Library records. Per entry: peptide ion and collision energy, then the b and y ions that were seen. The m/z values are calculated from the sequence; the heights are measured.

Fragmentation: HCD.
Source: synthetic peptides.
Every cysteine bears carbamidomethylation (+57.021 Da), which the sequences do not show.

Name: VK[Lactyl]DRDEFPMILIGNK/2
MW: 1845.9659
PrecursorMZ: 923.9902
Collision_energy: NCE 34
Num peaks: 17
147.1128 50 y1
261.1557 40 y2
300.1918 12 b2
318.1772 100 y3
431.2613 47 y4
481.7325 15 b7++
530.2589 45 b8++
544.3453 21 y5
595.7792 24 b9++
638.8339 9 y11++
686.3468 8 b5
815.3893 33 b6
962.4578 59 b7
1190.5510 52 b9
1276.6606 71 y11
1303.6351 27 b10
1416.7191 20 b11

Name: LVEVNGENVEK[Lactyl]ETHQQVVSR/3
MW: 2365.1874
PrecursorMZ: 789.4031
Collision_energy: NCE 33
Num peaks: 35
175.1190 19 y1
213.1598 100 b2
262.1510 29 y2
342.2024 57 b3
361.2194 30 y3
427.2356 3 y7++
441.2708 6 b4
460.2878 22 y4
477.7594 2 y8++
542.2807 4 y9++
555.3137 2 b5
588.3464 21 y5
642.3275 18 b11++
642.3387 18 y10++
706.8488 28 b12++
706.8600 28 y11++
716.4050 39 y6
756.3943 19 y12++
813.4157 32 y13++
853.4639 39 y7
877.9370 11 y14++
906.4478 44 y15++
954.5115 45 y8
963.4692 54 y16++
1013.0034 21 y17++
1077.5248 30 y18++
1083.5317 57 b10
1083.5542 57 y9
1127.0590 5 y19++
1283.6478 46 b11
1283.6703 46 y10
1412.6903 54 b12
1412.7129 54 y11
1511.7812 8 y12
1625.8242 8 y13

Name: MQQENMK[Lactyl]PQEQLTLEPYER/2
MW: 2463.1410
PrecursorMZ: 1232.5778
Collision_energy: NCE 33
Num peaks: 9
175.1190 22 y1
564.2776 81 y4
693.3203 20 y5
806.4043 15 y6
907.4520 17 y7
1020.5360 10 y8
1148.5946 19 y9
1277.6372 12 y10
1502.7485 100 y12

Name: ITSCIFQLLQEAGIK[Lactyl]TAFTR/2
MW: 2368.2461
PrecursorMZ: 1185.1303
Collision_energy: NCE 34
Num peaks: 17
175.1190 44 y1
215.1390 28 b2
276.1666 26 y2
423.2350 25 y3
494.2722 31 y4
595.3198 49 y5
795.4359 60 y6
965.5414 82 y8
1036.5786 63 y9
1165.6212 65 y10
1204.6394 13 b10
1293.6797 89 y11
1333.6820 39 b11
1406.7638 100 y12
1519.8479 48 y13
1647.9065 20 y14
1794.9749 27 y15

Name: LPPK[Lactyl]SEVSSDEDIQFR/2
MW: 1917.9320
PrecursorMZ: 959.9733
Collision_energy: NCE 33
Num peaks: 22
175.1190 6 y1
211.1441 13 b2
308.1969 1 b3
322.1874 3 y2
450.2459 3 y3
508.3130 4 b4
563.3300 18 y4
678.3569 4 y5
724.3876 3 b6
807.3995 12 y6
823.4560 2 b7
854.9048 18 y14++
903.4312 100 y15++
922.4265 4 y7
1009.4585 8 y8
1096.4906 25 y9
1195.5590 14 y10
1324.6016 11 y11
1356.6166 1 b12
1411.6335 30 y12
1611.7496 6 y13
1708.8025 39 y14

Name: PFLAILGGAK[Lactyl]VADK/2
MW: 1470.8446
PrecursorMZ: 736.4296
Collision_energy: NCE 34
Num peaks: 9
147.1128 63 y1
245.1284 100 b2
358.2125 85 b3
429.2496 77 b4
432.2453 26 y4
542.3337 30 b5
817.4414 73 y8
930.5255 45 y9
1114.6466 33 y11

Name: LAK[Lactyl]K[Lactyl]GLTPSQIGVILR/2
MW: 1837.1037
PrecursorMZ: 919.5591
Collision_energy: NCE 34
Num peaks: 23
175.1190 16 y1
185.1284 3 b2
288.2030 7 y2
385.2445 43 b3
401.2871 9 y3
443.2794 1 y8++
500.3555 2 y4
542.3297 3 y10++
557.3770 11 y5
585.3607 5 b4
642.3821 5 b5
670.4610 6 y6
755.4662 2 b6
798.5196 3 y7
827.4985 1 y14++
856.5139 1 b7
885.5516 4 y8
982.6044 100 y9
1083.6521 42 y10
1196.7361 16 y11
1253.7576 82 y12
1453.8737 30 y13
1653.9897 2 y14